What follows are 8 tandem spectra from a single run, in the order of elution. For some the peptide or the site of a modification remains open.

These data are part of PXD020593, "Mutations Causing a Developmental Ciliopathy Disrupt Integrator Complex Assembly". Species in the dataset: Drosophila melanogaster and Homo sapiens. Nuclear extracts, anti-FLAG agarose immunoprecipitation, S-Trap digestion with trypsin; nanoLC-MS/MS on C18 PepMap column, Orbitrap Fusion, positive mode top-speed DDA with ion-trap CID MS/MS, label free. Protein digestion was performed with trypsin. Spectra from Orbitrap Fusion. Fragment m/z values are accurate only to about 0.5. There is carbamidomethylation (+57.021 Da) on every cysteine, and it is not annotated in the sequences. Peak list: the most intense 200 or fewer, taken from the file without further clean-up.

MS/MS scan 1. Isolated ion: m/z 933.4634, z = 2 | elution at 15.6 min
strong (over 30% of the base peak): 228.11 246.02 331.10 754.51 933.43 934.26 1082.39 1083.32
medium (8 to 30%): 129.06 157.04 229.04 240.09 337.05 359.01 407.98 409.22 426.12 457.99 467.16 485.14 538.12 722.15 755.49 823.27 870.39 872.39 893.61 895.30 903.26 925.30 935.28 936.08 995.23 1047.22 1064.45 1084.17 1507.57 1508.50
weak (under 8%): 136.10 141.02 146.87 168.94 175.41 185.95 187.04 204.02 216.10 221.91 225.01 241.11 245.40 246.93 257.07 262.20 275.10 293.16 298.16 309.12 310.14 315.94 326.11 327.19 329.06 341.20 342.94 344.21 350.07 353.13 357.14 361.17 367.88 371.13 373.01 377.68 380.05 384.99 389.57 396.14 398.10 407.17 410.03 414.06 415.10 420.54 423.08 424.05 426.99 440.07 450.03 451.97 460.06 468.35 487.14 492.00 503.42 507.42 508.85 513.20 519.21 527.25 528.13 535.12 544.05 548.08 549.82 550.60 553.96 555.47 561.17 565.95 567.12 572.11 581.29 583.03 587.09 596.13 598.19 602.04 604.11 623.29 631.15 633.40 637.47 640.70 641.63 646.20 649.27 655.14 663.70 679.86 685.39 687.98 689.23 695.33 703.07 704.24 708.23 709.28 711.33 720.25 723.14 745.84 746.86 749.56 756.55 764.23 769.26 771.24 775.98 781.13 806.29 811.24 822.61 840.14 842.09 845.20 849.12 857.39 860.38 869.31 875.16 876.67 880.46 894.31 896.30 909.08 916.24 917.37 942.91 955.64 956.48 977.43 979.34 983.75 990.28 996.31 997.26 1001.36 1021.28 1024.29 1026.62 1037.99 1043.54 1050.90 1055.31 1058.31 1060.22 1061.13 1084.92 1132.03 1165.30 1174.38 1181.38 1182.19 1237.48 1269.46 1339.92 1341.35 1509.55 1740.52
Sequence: SSAIPAASVSTATSSSQSAR (moderate, 80%); else SSAIPAASVSTATSSSQASR (very weak, 10%)
Two adjacent residues could be the other way round.
Marked peaks, taking the likeliest candidate:
y1-H2O or b2-H2O: 157.04
y2-H2O or b3-H2O: 228.11
y2 or b3: 246.02
a4: 331.10
b4: 359.01
b6: 527.25
b6 13C: 528.13
y5: 548.08
b7: 598.19
y7-H2O: 704.24
y7: 722.15
y7 13C: 723.14
y16²⁺: 754.51
y8-NH3: 806.29
y8: 823.27
y9: 894.31
precursor-NH3²⁺: 925.30
y10: 995.23
y10 13C: 996.31
y11-H2O: 1064.45
y11: 1082.39
y12: 1181.38
y12 13C: 1182.19
y16: 1507.57

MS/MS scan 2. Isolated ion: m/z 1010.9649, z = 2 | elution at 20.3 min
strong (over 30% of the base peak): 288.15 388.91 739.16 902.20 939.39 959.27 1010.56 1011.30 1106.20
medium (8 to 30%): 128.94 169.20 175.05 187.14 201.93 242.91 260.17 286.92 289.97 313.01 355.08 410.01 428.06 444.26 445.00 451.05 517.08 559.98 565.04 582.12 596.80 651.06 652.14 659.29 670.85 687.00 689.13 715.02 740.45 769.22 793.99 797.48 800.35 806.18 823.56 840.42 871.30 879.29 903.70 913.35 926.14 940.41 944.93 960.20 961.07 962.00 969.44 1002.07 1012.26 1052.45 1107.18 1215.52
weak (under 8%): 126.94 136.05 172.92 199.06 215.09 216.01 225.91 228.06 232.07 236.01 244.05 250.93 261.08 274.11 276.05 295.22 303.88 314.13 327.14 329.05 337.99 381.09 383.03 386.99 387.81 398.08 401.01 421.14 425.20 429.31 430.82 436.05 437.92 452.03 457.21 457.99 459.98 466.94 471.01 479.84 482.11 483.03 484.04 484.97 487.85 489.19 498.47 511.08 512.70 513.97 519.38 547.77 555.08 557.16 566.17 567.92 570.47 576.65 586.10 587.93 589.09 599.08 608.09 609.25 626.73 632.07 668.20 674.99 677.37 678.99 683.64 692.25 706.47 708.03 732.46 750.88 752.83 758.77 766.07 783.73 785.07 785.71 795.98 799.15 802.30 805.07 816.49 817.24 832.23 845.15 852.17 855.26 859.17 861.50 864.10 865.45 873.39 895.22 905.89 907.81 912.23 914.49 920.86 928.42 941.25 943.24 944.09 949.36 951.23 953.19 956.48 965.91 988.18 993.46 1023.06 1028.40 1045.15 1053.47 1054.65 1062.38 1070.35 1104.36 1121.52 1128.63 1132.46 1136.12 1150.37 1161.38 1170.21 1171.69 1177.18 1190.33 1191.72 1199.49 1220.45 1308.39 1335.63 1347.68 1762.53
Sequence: VCEVCSAYLGIHDNDIR (very strong, 99%)
Calculated mass: 2019.9142 Da | Matched intensity: 16% | Cleavages seen: 9 of 16 | Order not fixed by the main ion series: V1-C2, V4-A7, G10-I11, H12-D13, N14-D15
Marked peaks:
immonium Y: 136.05
y1: 175.05
a2: 232.07
b2: 260.17
y2: 288.15
b3: 388.91
y4: 517.08
y6: 769.22
b7: 806.18
y8: 939.39
y8 13C: 940.41
b8-H2O: 951.23
b8: 969.44
precursor-H2O²⁺: 1002.07
y9: 1052.45
y9 13C: 1053.47
y10: 1215.52

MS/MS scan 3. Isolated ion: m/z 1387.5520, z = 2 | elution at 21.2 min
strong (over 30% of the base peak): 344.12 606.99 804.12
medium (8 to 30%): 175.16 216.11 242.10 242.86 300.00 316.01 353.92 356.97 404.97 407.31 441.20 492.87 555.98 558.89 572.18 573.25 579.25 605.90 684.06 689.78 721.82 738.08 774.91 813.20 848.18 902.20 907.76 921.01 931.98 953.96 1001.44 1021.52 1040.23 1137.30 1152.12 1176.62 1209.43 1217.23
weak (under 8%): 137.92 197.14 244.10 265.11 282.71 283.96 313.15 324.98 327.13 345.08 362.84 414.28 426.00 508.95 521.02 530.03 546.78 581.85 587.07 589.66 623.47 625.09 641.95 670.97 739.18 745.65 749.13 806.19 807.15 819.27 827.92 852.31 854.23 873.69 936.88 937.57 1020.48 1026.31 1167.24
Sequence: SQQLDSYDPDMAGTNDDDSISNDDR (strong, 90%)
Calculated mass: 2773.0893 Da | Matched intensity: 30% | Cleavages seen: 8 of 24 | Order not fixed by the main ion series: S1-Q2, L4-D5, S6-D10, M11-D18, S19-I20, S21-N22
Marked peaks:
y1: 175.16
b2: 216.11
a3: 316.01
b3-NH3: 327.13
b3: 344.12
y3: 404.97
b5: 572.18
y5: 605.90
b7-H2O or y15-H2O²⁺: 804.12
y7: 806.19
y15²⁺: 813.20

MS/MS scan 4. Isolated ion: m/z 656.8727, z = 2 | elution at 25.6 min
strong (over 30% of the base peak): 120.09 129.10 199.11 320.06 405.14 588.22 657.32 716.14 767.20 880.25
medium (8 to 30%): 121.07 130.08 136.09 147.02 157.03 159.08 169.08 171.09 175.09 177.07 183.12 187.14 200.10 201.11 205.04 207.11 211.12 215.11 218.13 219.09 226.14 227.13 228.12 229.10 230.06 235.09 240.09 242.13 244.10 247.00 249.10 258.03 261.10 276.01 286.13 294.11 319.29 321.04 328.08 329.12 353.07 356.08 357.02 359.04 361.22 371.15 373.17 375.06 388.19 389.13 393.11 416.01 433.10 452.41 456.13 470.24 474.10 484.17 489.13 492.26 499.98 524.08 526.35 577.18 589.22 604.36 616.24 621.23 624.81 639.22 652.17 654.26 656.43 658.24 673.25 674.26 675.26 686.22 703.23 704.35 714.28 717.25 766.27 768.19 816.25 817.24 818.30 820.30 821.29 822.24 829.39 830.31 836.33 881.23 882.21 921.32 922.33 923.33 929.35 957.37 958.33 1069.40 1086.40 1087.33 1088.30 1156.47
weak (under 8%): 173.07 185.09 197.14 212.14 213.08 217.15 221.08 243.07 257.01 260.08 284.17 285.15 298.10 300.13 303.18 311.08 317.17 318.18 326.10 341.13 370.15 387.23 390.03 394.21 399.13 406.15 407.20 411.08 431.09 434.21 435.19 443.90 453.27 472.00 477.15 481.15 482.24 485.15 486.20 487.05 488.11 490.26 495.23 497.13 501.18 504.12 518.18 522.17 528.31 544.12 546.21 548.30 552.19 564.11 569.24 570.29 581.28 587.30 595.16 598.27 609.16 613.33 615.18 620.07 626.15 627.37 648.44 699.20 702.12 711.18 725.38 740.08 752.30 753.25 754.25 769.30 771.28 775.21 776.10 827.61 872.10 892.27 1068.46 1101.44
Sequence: LLEQIQVQWR (strong, 90%)
Calculated mass: 1311.7299 Da | Matched intensity: 15% | Cleavages seen: 8 of 9 | Order not fixed by the main ion series: none
Marked peaks:
y1-H2O: 157.03
immonium W: 159.08
y1: 175.09
a2: 199.11
b2: 227.13
a3: 328.08
b3: 356.08
y2: 361.22
a4: 456.13
b4: 484.17
y3: 489.13
y3 13C: 490.26
y4: 588.22
y4 13C: 589.22
y5: 716.14
b6: 725.38
y6: 829.39
y7: 957.37
y8-H2O: 1068.46
y8: 1086.40
y8 13C: 1087.33

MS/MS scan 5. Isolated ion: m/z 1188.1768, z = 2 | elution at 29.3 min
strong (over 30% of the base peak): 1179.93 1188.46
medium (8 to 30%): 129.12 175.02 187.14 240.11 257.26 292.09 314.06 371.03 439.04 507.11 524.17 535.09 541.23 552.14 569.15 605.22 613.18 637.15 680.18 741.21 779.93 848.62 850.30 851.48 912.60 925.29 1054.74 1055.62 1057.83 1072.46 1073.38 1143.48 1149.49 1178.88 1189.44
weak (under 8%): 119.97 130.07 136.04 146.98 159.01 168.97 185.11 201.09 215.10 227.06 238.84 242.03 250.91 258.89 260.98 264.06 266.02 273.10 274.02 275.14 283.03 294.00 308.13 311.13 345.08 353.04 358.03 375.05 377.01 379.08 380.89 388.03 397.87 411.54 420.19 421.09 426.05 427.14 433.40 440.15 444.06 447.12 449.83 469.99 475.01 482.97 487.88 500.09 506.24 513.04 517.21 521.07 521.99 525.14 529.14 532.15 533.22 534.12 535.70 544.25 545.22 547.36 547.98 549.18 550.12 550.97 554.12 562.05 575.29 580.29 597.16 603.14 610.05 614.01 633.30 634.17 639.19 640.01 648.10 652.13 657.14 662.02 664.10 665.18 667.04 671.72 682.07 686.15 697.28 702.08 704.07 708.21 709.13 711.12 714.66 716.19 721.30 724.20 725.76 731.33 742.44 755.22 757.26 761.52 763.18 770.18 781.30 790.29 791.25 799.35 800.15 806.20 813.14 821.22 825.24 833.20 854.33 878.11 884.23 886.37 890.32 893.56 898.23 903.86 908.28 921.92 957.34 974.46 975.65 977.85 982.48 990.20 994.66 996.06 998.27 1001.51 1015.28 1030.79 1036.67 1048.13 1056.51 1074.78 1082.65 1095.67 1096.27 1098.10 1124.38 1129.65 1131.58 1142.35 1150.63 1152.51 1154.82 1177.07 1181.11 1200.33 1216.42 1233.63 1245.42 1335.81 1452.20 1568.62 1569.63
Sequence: QYFIQKPLTLAPNVQLQFVK (strong, 90%)
Calculated mass: 2374.3413 Da | Matched intensity: 13% | Cleavages seen: 7 of 19 | Order not fixed by the main ion series: Q1-Y2, K6-L10, P12-V19
Marked peaks:
immonium F: 119.97
immonium Y: 136.04
y1: 146.98
a2: 264.06
b2-H2O: 274.02
b2: 292.09
b3-H2O: 421.09
b3: 439.04
b3 13C: 440.15
a4: 524.17
b4-NH3: 535.09
b4: 552.14
b5: 680.18
b6-H2O: 790.29
y16²⁺: 912.60
b8-NH3: 1001.51
y9: 1072.46
y10: 1143.48
precursor-H2O²⁺: 1178.88

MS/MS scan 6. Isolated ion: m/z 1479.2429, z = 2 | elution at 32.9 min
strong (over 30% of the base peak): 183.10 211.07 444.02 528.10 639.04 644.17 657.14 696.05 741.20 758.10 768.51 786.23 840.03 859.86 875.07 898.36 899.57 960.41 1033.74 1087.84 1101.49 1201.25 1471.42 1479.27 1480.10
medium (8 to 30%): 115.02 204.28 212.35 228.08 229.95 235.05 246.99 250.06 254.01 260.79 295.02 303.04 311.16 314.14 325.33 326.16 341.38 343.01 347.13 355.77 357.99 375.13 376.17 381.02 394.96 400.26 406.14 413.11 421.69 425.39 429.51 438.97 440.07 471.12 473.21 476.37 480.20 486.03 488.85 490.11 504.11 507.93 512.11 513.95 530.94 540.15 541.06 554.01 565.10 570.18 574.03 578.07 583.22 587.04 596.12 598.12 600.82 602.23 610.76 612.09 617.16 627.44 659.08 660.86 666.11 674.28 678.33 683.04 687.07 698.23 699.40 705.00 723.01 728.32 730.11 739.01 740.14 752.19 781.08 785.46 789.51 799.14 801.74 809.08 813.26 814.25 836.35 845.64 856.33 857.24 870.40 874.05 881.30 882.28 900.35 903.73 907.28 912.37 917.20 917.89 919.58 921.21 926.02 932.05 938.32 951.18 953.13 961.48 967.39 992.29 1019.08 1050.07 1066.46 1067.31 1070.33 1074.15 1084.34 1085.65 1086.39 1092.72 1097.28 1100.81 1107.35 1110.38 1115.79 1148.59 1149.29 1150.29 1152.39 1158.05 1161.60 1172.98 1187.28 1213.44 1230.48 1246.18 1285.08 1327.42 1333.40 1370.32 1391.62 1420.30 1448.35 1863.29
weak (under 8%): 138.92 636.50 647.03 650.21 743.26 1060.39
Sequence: LNLDTSNPNYELEKLEADIKEFYAK (strong, 90%)
Calculated mass: 2956.4706 Da | Matched intensity: 16% | Cleavages seen: 10 of 24 | Order not fixed by the main ion series: L1-N2, L3-T5, P8-L15, A17-D18, I19-K20, Y23-K25
Marked peaks:
b2: 228.08
y3: 381.02
b4-NH3: 438.97
y4: 528.10
b5-NH3: 540.15
b6: 644.17
y5: 657.14
b7-H2O: 740.14
b7-NH3: 741.20
b7: 758.10
y7-NH3: 881.30
y7: 898.36
y9: 1084.34
y20²⁺: 1201.25
y10: 1213.44

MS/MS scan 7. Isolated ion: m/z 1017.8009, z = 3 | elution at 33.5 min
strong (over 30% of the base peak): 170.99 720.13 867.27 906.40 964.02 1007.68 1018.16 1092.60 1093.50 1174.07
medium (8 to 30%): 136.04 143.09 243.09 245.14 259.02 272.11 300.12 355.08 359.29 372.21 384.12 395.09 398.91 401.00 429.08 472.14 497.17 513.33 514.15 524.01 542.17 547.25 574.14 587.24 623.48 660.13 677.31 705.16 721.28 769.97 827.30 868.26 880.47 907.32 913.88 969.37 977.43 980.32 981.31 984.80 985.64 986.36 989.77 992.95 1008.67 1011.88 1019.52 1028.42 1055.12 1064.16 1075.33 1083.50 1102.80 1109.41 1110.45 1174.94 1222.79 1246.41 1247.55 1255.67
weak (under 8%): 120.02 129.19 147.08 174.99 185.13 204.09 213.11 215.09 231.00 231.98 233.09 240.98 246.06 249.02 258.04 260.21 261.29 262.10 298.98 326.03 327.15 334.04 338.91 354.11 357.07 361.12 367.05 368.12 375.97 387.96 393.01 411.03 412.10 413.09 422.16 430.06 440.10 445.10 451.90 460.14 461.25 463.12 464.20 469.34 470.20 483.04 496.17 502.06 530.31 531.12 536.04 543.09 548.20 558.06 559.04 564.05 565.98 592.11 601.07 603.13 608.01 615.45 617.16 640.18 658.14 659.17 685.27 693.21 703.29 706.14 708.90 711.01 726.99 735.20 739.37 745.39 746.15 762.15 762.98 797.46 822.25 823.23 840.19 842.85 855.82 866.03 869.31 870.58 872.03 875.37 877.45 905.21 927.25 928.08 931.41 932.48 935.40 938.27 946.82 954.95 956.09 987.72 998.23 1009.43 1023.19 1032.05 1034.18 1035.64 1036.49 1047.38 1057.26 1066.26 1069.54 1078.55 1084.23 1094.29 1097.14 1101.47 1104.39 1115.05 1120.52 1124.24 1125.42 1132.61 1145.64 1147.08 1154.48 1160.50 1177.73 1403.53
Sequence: GLEELYYGISDGTDEYHEIFPYSTPR (very strong, 99%)
Calculated mass: 3050.3822 Da | Matched intensity: 39% | Cleavages seen: 19 of 25 | Order not fixed by the main ion series: G1-L2, G12-T13, E15-Y16, P21-Y22, S23-P25
Marked peaks:
immonium F: 120.02
immonium Y: 136.04
b2: 170.99
y1: 174.99
y2 or a3: 272.11
b3: 300.12
y3-H2O: 355.08
b4-H2O: 411.03
b4: 429.08
b4 13C: 430.06
y4: 460.14
a5: 514.15
b5: 542.17
b5 13C: 543.09
b6: 705.16
b6 13C: 706.14
y6: 720.13
y6 13C: 721.28
y12²⁺: 769.97
y13²⁺: 827.30
y7: 867.27
y15²⁺: 906.40
y16²⁺: 964.02
y8: 980.32
y8 13C: 981.31
y17²⁺: 1007.68
precursor-H2O³⁺: 1011.88
y18²⁺: 1064.16
y19²⁺: 1092.60
y9: 1109.41
b10: 1125.42
y20²⁺: 1174.07
y10: 1246.41
y10 13C: 1247.55
y21²⁺: 1255.67

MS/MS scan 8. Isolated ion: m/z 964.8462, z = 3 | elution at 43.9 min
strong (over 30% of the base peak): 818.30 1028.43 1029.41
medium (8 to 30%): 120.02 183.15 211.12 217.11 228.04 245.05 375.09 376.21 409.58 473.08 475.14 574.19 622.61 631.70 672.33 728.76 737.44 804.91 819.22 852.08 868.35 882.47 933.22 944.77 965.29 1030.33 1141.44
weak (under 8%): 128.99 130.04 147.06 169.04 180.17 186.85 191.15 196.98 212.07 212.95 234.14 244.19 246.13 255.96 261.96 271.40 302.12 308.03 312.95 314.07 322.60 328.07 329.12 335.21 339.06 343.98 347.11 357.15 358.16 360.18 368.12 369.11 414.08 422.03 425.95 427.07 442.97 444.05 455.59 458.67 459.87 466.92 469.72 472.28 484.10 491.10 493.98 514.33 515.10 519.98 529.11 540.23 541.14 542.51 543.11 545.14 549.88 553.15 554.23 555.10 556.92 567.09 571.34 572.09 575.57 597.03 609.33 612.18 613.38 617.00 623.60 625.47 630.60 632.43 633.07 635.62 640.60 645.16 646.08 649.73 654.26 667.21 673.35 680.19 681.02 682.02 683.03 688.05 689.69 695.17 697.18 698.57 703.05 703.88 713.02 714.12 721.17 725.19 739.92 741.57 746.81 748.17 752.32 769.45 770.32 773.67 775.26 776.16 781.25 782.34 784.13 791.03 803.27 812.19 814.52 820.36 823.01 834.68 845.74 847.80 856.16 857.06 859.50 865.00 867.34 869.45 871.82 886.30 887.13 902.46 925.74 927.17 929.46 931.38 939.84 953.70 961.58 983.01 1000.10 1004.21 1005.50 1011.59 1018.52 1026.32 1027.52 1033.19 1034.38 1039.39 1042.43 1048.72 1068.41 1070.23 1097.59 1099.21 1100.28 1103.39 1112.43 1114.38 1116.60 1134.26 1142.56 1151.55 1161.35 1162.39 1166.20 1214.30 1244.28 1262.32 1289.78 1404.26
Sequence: IM[+15.9949]LDCGLTEQTVLNFLPLPFVQSLK (strong, 90%)
Calculated mass: 2891.5177 Da | Matched intensity: 25% | Cleavages seen: 9 of 24 | Order not fixed by the main ion series: I1-D4, C5-F15, P19-F20, S23-L24
Marked peaks:
immonium F: 120.02
y1: 147.06
b4²⁺: 245.05
y3: 347.11
y7²⁺: 409.58
y4: 475.14
y5: 574.19
y7: 818.30
y8: 931.38
b16²⁺: 933.22
y9: 1028.43
y9 13C: 1029.41
y10: 1141.44
y10 13C: 1142.56